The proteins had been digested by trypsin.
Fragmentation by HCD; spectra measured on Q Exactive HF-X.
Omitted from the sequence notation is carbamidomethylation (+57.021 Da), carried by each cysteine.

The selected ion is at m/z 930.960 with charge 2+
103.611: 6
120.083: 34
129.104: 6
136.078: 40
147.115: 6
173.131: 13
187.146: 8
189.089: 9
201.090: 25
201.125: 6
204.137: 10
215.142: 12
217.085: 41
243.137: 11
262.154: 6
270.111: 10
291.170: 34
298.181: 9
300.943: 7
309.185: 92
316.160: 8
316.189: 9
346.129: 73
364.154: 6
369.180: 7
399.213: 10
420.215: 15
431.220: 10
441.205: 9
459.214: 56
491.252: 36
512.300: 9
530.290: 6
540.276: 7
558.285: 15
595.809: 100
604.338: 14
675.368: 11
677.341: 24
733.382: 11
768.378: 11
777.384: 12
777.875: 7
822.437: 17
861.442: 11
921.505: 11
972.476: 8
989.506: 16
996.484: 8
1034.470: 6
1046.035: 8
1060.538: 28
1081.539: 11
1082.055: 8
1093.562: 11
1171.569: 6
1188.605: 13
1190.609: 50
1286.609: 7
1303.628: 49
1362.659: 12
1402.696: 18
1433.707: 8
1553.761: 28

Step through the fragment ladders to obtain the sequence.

The 2+ precursor at m/z 930.960 corresponds to a neutral mass of 1859.905 Da.

The y series goes from the C-terminus, and its starting value is water plus a proton (19.018):
y1 147.115: +128.097 = K
y2 204.137: +57.022 = G
y3 291.170: +87.033 = S
y4 420.215: +129.045 = E
y5 491.252: +71.037 = A
y6 604.338: +113.086 = L/I
y7 733.382: +129.044 = E
y8 861.442: +128.060 = Q
y9 989.506: +128.064 = Q
y10 1060.538: +71.032 = A
y11 1188.605: +128.067 = Q
y12 1303.628: +115.023 = D
y13 1402.696: +99.068 = V
Whole peptide (MH+) minus the last y ion: 458.22 = a gap, not read here

b ladder, read from the N-terminal end, beginning with a proton (1.007):
b2 217.085: +216.078 = a gap consistent with D + T, or E + S
b3 346.129: +129.044 = E
b4 459.214: +113.085 = L/I
b5 558.285: +99.071 = V

The steps fix [216.078]ELVDQAQQELAESGK, where a mass stands for residues that they leave open. Each L may be isoleucine.

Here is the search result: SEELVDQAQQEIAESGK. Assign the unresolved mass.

216.078 = SE (calculated 216.075)
Whole peptide: calculated 1859.875 Da, measured 1859.905.

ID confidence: 0.99
Fragment annotation: 346.13 (b3), 459.21 (b4), 1303.63 (y12), 217.09 (b2), 491.25 (y5), 291.17 (y3), 1060.54 (y10), 201.09 (internal AE), 1402.70 (y13), 989.51 (y9), 420.22 (y4), 558.29 (b5), 604.34 (y6), 1188.61 (y11), 215.14 (internal EL-CO), 861.44 (y8), 243.14 (internal EL), 733.38 (y7), 431.22 (y8++), 204.14 (y2), 189.09 (a2), 441.21 (b4-H2O), 972.48 (y9-NH3), 1286.61 (y12-NH3), 540.28 (b5-H2O), 147.12 (y1), 530.29 (a5), 1171.57 (y11-NH3), 129.10 (y1-H2O)